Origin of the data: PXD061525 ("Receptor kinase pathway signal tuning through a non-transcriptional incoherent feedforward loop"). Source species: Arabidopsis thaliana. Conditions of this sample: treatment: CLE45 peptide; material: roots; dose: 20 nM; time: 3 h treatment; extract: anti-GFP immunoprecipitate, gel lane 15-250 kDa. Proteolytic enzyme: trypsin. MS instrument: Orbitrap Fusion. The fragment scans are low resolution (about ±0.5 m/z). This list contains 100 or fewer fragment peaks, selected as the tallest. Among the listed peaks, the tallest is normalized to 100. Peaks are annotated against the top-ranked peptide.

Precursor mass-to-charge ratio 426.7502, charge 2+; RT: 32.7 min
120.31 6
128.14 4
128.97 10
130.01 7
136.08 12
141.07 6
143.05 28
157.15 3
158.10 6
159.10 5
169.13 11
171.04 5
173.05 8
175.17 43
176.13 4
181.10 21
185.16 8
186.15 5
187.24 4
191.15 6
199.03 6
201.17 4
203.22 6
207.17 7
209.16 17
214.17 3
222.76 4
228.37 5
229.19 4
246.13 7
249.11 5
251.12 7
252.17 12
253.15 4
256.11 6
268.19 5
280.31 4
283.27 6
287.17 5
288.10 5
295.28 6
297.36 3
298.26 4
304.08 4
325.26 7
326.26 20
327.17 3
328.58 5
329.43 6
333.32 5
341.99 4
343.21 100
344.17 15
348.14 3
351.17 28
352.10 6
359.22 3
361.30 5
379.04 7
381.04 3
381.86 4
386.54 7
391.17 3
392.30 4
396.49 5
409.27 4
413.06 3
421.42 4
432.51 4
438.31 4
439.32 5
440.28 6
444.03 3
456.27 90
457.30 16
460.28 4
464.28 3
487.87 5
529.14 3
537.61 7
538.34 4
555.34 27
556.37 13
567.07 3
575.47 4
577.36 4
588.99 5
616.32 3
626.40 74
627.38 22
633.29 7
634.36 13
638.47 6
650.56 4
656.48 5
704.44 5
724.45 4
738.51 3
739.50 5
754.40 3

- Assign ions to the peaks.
  m/z 175.17: y1
m/z 246.13: y2
m/z 343.21: y3
m/z 456.27: y4
m/z 555.34: y5
m/z 626.40: y6
m/z 157.15: y1-H2O
m/z 158.10: y1-NH3
m/z 326.26: y3-NH3
m/z 538.34: y5-NH3
m/z 209.16: b2-H2O
m/z 457.30: y4 isotope
m/z 556.37: y5 isotope
m/z 627.38: y6 isotope

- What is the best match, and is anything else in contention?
  EPAVLPAR - 99%

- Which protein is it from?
  DNA gyrase subunit A, chloroplastic/mitochondrial (GYRA, Q9CAF6), residues 249 to 256 (not unique: other genes encoding it, 1).

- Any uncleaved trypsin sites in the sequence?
  Missed cleavages: none.